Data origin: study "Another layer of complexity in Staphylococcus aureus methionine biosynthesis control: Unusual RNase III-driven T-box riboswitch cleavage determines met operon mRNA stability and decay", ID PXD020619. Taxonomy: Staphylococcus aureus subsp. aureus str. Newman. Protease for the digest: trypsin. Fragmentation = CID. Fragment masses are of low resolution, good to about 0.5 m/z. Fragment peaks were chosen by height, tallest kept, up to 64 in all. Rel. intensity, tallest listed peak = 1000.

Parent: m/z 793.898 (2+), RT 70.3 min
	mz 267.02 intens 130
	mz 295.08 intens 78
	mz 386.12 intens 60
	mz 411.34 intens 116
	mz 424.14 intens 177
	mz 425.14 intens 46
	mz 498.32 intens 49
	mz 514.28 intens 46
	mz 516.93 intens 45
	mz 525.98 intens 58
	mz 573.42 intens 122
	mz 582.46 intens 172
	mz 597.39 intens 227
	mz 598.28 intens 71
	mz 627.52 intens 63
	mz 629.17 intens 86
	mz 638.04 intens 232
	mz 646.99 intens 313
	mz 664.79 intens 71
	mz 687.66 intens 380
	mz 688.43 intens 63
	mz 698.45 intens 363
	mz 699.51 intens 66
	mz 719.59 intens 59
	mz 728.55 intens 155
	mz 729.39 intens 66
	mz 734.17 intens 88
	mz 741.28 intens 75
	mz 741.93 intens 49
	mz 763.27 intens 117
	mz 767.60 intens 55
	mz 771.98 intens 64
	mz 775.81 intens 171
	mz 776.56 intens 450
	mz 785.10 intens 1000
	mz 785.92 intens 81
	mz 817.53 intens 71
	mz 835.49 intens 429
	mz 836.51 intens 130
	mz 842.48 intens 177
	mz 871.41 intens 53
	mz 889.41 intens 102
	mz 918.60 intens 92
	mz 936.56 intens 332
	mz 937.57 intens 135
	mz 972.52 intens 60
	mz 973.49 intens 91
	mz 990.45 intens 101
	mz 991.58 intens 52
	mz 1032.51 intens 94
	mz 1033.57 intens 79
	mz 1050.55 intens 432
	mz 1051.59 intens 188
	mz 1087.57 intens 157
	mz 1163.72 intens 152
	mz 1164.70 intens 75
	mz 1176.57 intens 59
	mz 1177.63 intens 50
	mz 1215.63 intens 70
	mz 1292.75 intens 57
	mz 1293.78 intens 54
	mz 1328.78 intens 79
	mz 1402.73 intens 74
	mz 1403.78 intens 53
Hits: {"MYELNTHTGEIIR[Label:13C(6)15N(4)]": "99%"}
Theoretical neutral mass: 1585.7798 Da
Bonds covered: 10 of 12
From protein: Uncharacterized protein SAV1921 (SAV1921, Q99SW6)
Annotation:
ion	m/z
precursor-H2O++	785.10
y9	1050.55
y7	835.49
y6	698.45
y8	936.56
y11++	646.99
y11-H2O++	638.04
y5	597.39
y9 M+1	1051.59
b3	424.14
y10++	582.46
y12++	728.55
y10	1163.72
y8 M+1	937.57
y7 M+1	836.51
a2	267.02
y10-H2O++	573.42
y3	411.34
b7	889.41
b8	990.45
y9-H2O	1032.51
y8-H2O	918.60
b8-NH3	973.49
b2	295.08
y10 M+1	1164.70
b12	1402.73
y5 M+1	598.28
y7-H2O	817.53
y6 M+1	699.51
b8-H2O	972.52
b10	1176.57
y9++	525.98
y11	1292.75
y11 M+1	1293.78
b7-H2O	871.41
b12 M+1	1403.78
b8 M+1	991.58
b10 M+1	1177.63
b3 M+1	425.14